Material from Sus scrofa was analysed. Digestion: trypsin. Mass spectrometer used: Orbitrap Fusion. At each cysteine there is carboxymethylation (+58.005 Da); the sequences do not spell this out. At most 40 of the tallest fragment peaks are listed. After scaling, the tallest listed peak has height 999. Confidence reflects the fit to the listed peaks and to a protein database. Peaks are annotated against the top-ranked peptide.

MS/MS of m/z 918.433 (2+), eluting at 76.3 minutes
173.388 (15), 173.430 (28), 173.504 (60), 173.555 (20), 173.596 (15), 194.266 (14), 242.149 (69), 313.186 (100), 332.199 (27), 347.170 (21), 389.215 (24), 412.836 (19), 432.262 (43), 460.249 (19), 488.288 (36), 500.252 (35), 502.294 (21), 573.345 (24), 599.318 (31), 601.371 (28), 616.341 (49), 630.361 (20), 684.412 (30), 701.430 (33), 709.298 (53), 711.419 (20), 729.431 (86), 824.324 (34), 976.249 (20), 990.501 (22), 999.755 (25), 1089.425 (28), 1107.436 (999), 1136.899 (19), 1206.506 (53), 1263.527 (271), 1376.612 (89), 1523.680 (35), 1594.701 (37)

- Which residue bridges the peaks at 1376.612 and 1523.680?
  The difference is 147.068, which corresponds to phenylalanine (F), residue mass 147.068.

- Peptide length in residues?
  Number of residues: 17.

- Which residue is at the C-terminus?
  R, that is, arginine.

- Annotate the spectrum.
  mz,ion
709.298,y6
824.324,y7 +D
1107.436,y10 +PGE
1206.506,y11 +V
1263.527,y12 +G
1376.612,y13 +L
1523.680,y14 +F
1594.701,y15 +A
242.149,b2 +LQ
313.186,b3 +A
460.249,b4 +F
573.345,b5 +L
630.361,b6 +G
729.431,b7 +V
1089.425,y10-H2O
711.419,b7-H2O
432.262,a4
701.430,a7
332.199,int(AFL)
347.170,int(QAF)
389.215,int(AFLG)

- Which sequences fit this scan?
  LQAFLGVPGEDQGCTSR 99%

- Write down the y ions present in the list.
  y6, y7, y10, y11, y12, y13, y14 and y15.